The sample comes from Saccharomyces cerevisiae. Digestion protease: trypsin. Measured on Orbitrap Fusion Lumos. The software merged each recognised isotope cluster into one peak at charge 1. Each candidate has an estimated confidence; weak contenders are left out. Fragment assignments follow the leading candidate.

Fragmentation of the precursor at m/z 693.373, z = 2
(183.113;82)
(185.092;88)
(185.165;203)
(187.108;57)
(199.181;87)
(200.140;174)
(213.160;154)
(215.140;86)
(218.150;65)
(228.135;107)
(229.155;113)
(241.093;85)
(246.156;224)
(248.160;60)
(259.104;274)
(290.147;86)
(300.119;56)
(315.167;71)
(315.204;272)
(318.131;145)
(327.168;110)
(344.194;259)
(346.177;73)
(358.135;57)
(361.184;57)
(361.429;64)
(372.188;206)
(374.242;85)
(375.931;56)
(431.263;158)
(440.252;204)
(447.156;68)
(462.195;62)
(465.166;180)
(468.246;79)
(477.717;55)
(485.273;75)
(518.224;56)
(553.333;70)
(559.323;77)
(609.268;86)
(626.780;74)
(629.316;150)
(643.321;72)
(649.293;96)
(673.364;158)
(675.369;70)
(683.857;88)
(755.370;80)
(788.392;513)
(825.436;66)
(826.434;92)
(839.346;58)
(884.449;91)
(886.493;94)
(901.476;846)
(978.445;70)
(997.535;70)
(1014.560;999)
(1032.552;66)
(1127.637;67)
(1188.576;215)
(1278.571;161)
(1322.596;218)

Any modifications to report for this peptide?
No modifications to list.

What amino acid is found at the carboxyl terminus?
Residue: lysine (K).

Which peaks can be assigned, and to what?
y9 at 1014.560, y8 at 901.476, y7 at 788.392, b3 at 259.104, a4 at 344.194, b4 at 372.188, int(NI-CO) at 200.140, y6 at 673.364, y4 at 431.263, int(NI) at 228.135, y8-NH3 at 884.449, b3-H2O at 241.093, y3 at 374.242, b5-NH3 at 468.246, y5 at 559.323, b5 at 485.273, int(SNI) at 315.167, y9-NH3 at 997.535, y10 at 1127.637, int(DNQ) at 358.135

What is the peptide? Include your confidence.
GSNILIDNQGNLK (99%)

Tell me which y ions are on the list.
y3, y4, y5, y6, y7, y8, y9 and y10.